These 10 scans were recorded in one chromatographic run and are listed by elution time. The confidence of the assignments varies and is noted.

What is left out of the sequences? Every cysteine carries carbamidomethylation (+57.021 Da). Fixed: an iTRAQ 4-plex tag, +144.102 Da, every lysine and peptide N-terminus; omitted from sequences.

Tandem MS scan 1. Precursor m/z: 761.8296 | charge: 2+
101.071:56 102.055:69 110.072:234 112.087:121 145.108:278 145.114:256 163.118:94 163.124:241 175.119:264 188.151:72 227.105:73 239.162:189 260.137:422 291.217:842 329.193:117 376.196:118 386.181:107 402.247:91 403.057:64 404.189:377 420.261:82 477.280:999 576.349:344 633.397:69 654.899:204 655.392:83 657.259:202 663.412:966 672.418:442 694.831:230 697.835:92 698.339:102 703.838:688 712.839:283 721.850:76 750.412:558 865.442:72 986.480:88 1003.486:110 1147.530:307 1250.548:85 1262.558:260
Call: unknown
Precursor neutral mass: 1521.645 Da

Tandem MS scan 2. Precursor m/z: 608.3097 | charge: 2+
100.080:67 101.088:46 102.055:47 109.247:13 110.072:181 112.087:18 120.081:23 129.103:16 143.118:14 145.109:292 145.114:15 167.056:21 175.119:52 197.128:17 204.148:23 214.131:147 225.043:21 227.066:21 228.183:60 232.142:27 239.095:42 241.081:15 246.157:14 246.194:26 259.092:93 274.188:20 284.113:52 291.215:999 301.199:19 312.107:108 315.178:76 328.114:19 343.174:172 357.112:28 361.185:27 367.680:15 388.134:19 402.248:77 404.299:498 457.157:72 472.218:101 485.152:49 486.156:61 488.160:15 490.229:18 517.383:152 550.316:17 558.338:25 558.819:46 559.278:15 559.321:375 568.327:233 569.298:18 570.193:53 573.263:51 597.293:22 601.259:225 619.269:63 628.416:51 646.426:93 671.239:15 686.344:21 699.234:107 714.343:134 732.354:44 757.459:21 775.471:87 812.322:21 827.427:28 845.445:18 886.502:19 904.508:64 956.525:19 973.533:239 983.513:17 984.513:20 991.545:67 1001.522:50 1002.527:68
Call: TDGNS[Phospho]LLK
Match confidence: 15%
Close rivals: TDGNS[Phospho]LIK (15%); ES[Phospho]ELEIK (10%)
Precursor neutral mass: 1214.605 Da
Fragment assignments for the first candidate: {"145.109": "whole tag", "246.157": "b1", "274.188": "y1-NH3", "291.215": "y1", "343.174": "b2-H2O", "361.185": "b2", "404.299": "y2", "517.383": "y3", "559.321": "parent-H3PO4++"}

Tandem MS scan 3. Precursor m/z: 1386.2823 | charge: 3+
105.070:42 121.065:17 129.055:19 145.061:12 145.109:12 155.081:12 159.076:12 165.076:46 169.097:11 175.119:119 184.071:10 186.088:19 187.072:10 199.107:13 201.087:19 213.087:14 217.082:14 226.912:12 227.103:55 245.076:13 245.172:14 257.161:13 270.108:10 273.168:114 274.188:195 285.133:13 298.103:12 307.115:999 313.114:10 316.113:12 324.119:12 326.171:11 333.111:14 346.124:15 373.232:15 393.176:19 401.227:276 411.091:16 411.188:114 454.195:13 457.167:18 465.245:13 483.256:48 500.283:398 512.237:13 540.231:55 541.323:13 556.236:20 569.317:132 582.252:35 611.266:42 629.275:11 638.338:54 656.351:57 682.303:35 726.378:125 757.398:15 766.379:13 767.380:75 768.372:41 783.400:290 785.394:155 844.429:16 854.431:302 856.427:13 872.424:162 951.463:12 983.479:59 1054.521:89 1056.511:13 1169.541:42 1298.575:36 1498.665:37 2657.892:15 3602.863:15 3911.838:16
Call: not identified
Precursor neutral mass: 4155.825 Da

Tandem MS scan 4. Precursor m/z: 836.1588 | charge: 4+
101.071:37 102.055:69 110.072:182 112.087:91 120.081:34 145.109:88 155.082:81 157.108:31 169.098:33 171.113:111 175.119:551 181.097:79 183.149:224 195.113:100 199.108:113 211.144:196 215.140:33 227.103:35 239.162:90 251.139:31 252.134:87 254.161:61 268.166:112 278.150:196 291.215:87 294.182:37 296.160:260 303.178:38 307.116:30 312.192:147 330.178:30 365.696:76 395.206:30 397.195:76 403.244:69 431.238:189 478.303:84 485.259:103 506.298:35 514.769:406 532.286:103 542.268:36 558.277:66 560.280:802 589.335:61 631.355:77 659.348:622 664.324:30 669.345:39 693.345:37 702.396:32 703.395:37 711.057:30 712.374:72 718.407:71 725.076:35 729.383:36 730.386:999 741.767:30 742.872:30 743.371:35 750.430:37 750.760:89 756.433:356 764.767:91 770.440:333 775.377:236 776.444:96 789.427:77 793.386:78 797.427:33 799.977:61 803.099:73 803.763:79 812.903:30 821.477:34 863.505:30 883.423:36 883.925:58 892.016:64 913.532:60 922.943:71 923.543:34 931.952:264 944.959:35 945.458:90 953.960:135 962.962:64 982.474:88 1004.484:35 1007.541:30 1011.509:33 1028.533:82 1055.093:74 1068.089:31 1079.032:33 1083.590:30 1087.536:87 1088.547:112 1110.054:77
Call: not identified
Precursor neutral mass: 3340.606 Da

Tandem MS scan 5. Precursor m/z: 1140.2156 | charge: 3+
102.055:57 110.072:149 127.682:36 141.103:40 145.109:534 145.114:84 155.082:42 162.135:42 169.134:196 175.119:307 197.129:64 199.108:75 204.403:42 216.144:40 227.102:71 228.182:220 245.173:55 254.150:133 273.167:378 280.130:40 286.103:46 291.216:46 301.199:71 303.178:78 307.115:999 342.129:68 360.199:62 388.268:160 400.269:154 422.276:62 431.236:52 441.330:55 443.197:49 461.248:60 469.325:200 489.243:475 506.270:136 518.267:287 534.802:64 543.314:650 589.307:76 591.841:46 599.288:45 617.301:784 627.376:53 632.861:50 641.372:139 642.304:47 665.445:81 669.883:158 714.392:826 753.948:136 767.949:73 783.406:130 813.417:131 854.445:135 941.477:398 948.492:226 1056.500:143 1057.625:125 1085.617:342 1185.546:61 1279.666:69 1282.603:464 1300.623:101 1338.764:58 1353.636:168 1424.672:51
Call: unidentified
Precursor neutral mass: 3417.625 Da

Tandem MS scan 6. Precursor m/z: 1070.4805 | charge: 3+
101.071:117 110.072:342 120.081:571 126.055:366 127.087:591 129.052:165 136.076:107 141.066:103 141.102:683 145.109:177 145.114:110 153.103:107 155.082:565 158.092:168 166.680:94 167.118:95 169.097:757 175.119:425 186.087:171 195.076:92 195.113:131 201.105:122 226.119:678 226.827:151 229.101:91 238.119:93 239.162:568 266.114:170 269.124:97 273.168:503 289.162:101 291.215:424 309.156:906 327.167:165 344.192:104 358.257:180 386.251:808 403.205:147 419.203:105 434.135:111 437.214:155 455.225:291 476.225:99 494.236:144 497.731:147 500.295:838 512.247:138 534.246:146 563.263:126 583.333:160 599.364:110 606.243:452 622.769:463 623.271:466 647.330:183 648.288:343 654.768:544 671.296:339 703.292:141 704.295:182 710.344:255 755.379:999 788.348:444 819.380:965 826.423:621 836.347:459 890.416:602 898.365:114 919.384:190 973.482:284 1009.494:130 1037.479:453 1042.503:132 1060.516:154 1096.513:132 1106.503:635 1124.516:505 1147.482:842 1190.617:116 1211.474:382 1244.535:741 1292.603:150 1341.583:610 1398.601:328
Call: no peptide assigned
Precursor neutral mass: 3208.420 Da

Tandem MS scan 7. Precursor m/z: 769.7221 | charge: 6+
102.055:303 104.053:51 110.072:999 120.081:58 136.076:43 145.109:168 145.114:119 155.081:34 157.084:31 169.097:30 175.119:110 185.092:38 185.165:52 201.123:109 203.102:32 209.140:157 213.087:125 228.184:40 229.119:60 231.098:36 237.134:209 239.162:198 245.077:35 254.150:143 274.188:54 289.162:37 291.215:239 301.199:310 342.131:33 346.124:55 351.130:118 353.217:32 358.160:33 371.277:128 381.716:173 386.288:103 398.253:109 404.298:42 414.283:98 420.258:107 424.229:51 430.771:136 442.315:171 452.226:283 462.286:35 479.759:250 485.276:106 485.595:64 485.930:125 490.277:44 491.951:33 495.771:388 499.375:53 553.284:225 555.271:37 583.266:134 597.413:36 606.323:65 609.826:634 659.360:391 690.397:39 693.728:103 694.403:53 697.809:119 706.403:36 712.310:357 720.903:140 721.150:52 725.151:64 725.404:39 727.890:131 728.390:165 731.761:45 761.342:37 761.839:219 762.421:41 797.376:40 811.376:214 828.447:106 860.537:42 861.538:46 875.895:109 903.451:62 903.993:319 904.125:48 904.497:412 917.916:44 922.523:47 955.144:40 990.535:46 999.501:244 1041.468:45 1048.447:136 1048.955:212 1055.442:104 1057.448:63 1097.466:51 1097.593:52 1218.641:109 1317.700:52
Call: unknown
Precursor neutral mass: 4612.289 Da

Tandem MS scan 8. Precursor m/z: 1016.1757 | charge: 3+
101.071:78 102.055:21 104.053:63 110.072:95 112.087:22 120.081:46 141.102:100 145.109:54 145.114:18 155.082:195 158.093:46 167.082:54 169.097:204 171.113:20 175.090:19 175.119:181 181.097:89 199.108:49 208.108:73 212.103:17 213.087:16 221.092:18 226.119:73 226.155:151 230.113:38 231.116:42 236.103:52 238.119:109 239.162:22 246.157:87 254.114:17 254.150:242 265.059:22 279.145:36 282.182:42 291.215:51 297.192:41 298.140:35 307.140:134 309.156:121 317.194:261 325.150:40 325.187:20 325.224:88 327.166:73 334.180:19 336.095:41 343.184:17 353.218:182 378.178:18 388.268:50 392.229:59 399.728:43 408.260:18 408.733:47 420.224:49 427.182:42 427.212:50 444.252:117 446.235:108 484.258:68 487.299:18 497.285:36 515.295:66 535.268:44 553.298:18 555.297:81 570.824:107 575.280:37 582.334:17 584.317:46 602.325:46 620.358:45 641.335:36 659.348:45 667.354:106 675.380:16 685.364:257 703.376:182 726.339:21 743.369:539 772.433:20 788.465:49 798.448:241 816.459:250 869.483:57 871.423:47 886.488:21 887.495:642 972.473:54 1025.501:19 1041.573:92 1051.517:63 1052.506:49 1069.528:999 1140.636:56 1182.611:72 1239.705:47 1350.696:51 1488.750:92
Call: unassigned
Precursor neutral mass: 3045.505 Da

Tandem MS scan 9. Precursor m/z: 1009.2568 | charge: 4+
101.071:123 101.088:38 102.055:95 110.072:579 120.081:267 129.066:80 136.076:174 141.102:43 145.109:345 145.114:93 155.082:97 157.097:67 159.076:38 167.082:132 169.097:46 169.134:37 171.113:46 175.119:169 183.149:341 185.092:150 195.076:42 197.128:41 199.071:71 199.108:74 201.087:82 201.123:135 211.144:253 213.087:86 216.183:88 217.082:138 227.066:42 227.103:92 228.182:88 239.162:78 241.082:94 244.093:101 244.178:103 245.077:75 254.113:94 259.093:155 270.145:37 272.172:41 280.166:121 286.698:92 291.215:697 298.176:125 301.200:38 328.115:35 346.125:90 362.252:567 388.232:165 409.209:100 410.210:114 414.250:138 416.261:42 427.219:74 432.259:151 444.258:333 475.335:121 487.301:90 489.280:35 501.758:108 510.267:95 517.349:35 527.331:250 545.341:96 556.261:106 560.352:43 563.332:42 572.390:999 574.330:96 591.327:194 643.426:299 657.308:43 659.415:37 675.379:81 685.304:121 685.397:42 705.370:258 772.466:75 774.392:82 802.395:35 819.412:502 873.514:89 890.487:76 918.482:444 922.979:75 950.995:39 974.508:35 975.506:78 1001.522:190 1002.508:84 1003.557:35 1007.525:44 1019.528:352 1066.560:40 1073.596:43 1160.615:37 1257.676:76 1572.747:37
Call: not identified
Precursor neutral mass: 4032.998 Da

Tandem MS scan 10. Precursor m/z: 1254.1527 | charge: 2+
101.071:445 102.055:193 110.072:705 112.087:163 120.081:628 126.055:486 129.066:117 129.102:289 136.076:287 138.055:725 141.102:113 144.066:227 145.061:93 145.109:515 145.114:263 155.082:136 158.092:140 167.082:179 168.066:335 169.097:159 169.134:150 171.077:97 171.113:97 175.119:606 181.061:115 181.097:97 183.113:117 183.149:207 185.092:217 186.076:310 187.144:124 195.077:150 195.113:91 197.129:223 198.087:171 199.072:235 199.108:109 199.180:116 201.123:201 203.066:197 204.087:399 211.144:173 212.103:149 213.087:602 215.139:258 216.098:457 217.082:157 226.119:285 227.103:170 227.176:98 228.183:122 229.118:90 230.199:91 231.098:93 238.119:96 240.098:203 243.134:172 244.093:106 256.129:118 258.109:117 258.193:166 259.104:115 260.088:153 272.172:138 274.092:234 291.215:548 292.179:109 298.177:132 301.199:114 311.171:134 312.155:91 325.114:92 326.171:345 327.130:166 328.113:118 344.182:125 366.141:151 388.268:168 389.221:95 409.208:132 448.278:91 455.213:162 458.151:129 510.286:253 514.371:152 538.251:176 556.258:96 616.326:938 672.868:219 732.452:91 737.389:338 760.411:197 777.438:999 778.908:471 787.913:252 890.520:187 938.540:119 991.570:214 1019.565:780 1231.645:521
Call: FRTIDIEPDIETLLSQQSGNS
Match confidence: 80%
Precursor neutral mass: 2506.291 Da
Fragment assignments: {"101.071": "immonium Q", "102.055": "immonium E", "112.087": "immonium R-NH3", "120.081": "immonium F", "145.109": "whole tag", "203.066": "y2-NH3", "259.104": "y3-H2O", "260.088": "y3-NH3", "292.179": "b1", "326.171": "int PDI", "344.182": "int IET", "448.278": "b2", "455.213": "int DIEP", "556.258": "int PDIET", "672.868": "b10++", "737.389": "b11++", "760.411": "b5-NH3", "777.438": "b5", "778.908": "b12-H2O++", "787.913": "b12++", "890.520": "b6", "991.570": "a7", "1019.565": "b7", "1231.645": "b9"}

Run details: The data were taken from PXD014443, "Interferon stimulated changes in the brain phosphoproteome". This one is from Mus musculus. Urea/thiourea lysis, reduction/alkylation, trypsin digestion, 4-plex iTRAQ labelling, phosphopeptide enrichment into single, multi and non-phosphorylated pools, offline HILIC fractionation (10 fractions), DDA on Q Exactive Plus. Recorded for this sample: material: primary astrocytes; extract: singly phosphorylated peptides; fraction: 2. enzyme=trypsin.